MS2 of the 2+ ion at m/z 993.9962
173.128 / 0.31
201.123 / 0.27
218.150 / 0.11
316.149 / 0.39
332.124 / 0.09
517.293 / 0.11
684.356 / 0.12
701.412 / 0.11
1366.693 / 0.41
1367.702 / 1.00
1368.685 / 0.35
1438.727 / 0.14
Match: TVDFSAPYNYQALGIEAK (0.90)
Formula: C91H135N21O29; Mass error: +2.2 ppm; Intensity explained: 50%; Cleavages seen: 6 of 17; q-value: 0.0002; Source protein: ABC transporter substrate-binding protein (RAM_46490, A0A9R0P7F7); Protein's organism: Amycolatopsis mediterranei; Precursor neutral mass: 1985.978 Da; Residues the ladder does not order: T1-V2, F4-A6, P7-Q11, A12-L13, G14-E16, A17-K18
Assignments: 173.128 is a_2, 201.123 is b_2, 218.150 is y_2, 316.149 is b_3, 517.293 is y_5, 701.412 is y_7, 1366.693 is y_12

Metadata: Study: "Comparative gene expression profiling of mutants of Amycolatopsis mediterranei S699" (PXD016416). Source organism: Amycolatopsis mediterranei S699. The digesting enzyme was trypsin. Data were collected on Q Exactive.